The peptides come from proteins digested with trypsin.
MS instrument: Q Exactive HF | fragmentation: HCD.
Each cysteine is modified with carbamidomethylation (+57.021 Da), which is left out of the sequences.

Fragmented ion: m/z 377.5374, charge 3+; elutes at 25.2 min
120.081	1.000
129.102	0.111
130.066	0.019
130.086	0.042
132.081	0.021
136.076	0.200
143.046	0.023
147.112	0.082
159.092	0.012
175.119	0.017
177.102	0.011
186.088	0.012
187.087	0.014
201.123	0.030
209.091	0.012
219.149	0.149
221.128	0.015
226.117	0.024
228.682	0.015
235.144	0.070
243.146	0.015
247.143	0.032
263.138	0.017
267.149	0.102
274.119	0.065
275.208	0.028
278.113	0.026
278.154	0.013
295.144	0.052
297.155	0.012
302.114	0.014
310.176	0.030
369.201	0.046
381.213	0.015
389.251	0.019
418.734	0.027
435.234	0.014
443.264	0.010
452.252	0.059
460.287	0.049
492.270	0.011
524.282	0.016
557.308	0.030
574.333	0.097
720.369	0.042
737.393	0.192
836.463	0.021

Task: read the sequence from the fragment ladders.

Since the precursor at m/z 377.5374 has charge 3+, its neutral mass is 1129.590 Da.

y-ion series, C-terminus onward, starting at 19.018 (water plus a proton):
y1 147.112: +128.094 = K
y2 275.208: +128.096 = K
y3 389.251: +114.043 = N
y4 460.287: +71.036 = A
y5 574.333: +114.046 = N
y6 737.393: +163.060 = Y
y7 836.463: +99.070 = V
From the final y ion to the full peptide (MH+): 294.13 = possibly F + F

These steps get as far as (294.13 Da)VYNANKK, leaving the gaps open.

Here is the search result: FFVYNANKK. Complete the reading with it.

294.13: FF, 294.137 by calculation
The whole peptide comes to 1129.592 Da, against 1129.590 measured.

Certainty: 99%
Annotation:
* 120.081 = imm(F)
* 129.102 = y1-H2O
* 130.086 = y1-NH3
* 136.076 = imm(Y)
* 147.112 = y1
* 186.088 = NA internal
* 219.149 = FV-CO internal
* 235.144 = VY-CO internal
* 243.146 = NK internal
* 247.143 = FV internal
* 263.138 = VY internal
* 267.149 = a2
* 275.208 = y2
* 278.113 = YN internal
* 295.144 = b2
* 369.201 = y6++
* 389.251 = y3
* 418.734 = y7++
* 443.264 = y4-NH3
* 460.287 = y4
* 492.270 = y8++
* 557.308 = y5-NH3
* 574.333 = y5
* 720.369 = y6-NH3
* 737.393 = y6
* 836.463 = y7